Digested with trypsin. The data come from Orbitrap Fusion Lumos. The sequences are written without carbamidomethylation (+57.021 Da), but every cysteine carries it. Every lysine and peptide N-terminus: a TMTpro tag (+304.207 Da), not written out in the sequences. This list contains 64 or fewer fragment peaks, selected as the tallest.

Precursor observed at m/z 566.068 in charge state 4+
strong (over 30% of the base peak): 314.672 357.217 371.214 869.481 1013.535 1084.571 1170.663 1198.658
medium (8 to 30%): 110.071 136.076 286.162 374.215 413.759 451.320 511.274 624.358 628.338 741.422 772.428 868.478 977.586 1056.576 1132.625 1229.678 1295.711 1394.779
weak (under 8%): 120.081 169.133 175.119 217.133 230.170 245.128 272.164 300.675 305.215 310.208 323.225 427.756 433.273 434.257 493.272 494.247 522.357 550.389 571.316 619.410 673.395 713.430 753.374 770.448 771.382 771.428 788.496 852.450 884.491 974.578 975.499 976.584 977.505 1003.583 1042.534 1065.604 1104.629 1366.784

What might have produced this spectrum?
RPPDNEALPVPFLHAQR
Chance of being right: 0.99
Close rivals: none

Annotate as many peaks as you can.
| m/z | ion |
|---|---|
| 1084.571 | b7+ |
| 1013.535 | b6+ |
| 511.274 | y4+ |
| 624.358 | y5+ |
| 868.478 | y7+ |
| 1056.576 | a7+ |
| 110.071 | immonium H |
| 374.215 | y3+ |
| 770.448 | b4+ |
| 175.119 | y1+ |
| 120.081 | immonium F |
| 305.215 | cleaved tag |
| 771.428 | y6+ |
| 852.450 | y15++ |
| 884.491 | b5+ |
| 494.247 | y4-NH3+ |